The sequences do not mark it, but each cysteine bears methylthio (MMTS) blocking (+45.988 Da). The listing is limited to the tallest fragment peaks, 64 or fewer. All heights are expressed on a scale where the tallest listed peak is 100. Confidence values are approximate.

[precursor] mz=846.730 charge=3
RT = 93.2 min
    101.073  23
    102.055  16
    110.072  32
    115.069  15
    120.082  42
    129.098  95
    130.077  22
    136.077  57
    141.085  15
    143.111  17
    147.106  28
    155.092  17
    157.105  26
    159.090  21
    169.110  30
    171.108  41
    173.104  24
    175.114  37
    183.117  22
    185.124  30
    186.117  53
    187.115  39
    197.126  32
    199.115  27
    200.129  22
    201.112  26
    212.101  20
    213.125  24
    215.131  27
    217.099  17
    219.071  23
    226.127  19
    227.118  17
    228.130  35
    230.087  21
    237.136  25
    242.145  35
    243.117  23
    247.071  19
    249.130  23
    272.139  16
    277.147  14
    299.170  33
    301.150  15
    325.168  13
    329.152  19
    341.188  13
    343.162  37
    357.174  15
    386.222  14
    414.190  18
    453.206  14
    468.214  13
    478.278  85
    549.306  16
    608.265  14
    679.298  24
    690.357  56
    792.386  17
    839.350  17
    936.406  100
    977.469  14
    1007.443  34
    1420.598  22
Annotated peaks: y4 = 478.278; y6 +PD = 690.357; y7 +C = 839.350; y8 +P = 936.406; y9 +A = 1007.443; y13 = 1420.598; b4 = 299.170; b6-H2O = 453.206; internal-LGGD = 343.162; imm F = 120.082; imm Y = 136.077
Ranking:
- GALGGDVYLGKSPNSDAPCPDGVFR 0.90
PTMs: only the fixed ones
Chemical formula: C109H168N30O36S2
Backbone bonds with an ion: 7 of 24
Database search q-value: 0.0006
Measured neutral mass: 2537.168 Da
Residues whose order the peaks leave open: G1-G4, G5-S12, P13-D16, P20-D21, G22-R25

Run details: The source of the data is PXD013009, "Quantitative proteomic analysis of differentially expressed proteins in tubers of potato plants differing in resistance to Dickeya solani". The sample was obtained from Solanum tuberosum. Experimental condition: material: tuber tissue. Protein digestion was performed with trypsin. Measurements were performed with Q Exactive as the instrument.